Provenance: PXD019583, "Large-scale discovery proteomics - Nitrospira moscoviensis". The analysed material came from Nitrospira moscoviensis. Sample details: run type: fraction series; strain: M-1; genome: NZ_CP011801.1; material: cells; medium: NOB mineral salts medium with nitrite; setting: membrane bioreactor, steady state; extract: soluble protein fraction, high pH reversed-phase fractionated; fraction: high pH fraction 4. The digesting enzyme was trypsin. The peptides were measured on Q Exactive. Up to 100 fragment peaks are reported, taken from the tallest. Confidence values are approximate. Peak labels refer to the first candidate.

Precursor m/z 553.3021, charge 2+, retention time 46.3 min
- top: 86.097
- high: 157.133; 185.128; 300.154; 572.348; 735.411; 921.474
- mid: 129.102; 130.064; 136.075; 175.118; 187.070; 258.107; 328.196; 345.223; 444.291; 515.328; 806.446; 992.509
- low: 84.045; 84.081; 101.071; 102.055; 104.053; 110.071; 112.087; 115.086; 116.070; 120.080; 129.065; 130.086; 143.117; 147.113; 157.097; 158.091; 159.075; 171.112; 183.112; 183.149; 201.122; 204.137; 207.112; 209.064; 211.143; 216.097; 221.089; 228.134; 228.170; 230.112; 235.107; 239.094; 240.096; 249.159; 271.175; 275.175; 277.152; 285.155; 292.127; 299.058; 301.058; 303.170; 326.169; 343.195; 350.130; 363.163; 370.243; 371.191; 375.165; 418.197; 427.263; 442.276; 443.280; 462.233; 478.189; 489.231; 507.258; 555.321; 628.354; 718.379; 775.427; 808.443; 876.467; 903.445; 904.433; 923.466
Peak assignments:
| m/z | ion |
|---|---|
| 86.097 | immonium L/I |
| 572.348 | y6+ |
| 157.133 | a2+ |
| 185.128 | b2+ |
| 735.411 | y7+ |
| 921.474 | y9+ |
| 300.154 | b3+ |
| 136.075 | immonium Y |
| 806.446 | y8+ |
| 175.118 | y1+ |
| 992.509 | y10+ |
| 258.107 | ADA internal |
| 345.223 | y3+ |
| 129.102 | VG-CO internal |
| 515.328 | y5+ |
| 187.070 | AD internal |
| 328.196 | y3-NH3+ |
| 444.291 | y4+ |
| 159.075 | AD-CO internal |
| 158.091 | y1-NH3+ |
| 292.127 | AYG internal |
| 350.130 | DAY internal |
| 343.195 | a4+ |
| 371.191 | b4+ |
| 427.263 | y4-NH3+ |
| 207.112 | AY-CO internal |
| 112.087 | immonium R-NH3 |
| 235.107 | AY internal |
| 171.112 | AV internal |
| 143.117 | AV-CO internal |
| 221.089 | YG internal |
| 101.071 | GA-CO internal |
| 285.155 | GAVG internal |
| 555.321 | y6-NH3+ |
| 129.065 | GA internal |
| 718.379 | y7-NH3+ |
| 228.134 | GAV internal |
| 363.163 | AYGA internal |
| 157.097 | VG internal |
| 271.175 | y2-NH3+ |
Best hit: LADAYGAVGLR [near certain, 99%]
Elemental formula: C49H80N14O15; Calculated monoisotopic mass: 1104.5928 Da; Precursor mass error: -2.8 ppm; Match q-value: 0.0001; From protein: Acetolactate synthase (ilvI, A0A0K2G8J7); Location: 506-516; Stretches of unproven order: G9-L10